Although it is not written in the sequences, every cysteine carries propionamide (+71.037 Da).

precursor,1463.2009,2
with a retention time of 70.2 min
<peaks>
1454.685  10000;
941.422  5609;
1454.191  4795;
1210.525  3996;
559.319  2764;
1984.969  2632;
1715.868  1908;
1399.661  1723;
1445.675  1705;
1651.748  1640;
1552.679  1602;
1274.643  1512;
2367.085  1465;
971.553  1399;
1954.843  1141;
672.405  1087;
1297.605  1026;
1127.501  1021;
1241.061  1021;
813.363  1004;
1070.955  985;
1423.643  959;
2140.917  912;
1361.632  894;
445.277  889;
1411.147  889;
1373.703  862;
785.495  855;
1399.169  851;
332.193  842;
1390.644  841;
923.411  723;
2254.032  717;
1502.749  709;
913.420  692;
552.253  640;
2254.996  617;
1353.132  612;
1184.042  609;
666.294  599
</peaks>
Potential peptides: {"EREHNFQPGDNVEVCEGELINLQGK": 0.99}
Modifications: only the fixed ones | Molecular formula: C123H193N37O44S | Calculated monoisotopic mass: 2924.3723 Da | Bond coverage: 15 of 24 | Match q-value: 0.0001 | Source protein: Transcription elongation factor SPT5 (SUPT5H, O00267) | Order not fixed by the main ion series: E1-H4, P8-D10, N11-V12, C15-E16, G17-E18, G24-K25
Annotated peaks:
332.193,y3
445.277,y4
559.319,y5
672.405,y6
785.495,y7
971.553,y9
1274.643,y11
1373.703,y12
1502.749,y13
1715.868,y15
1984.969,y18
552.253,b4
666.294,b5
813.363,b6
941.422,b7
1210.525,b10
1423.643,b12
1552.679,b13
1651.748,b14
1954.843,b16
2140.917,b18
1070.955,b18^2
1127.501,b19^2
2367.085,b20
1184.042,b20^2
1241.061,b21^2
1297.605,b22^2
1361.632,b23^2
923.411,b7-H2O
1353.132,b23-NH3^2
1454.191,prec-H2O^2
1454.685,prec-NH3^2

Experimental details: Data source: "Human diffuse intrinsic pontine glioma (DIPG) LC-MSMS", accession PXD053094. Sample source (organism): Homo sapiens. Recorded for this sample: material: anti-Flag immunoprecipitate from whole-cell lysate; extract: Flag affinity pull-down, SDS-PAGE gel bands. Protease: trypsin. Acquisition: HCD on Q Exactive HF.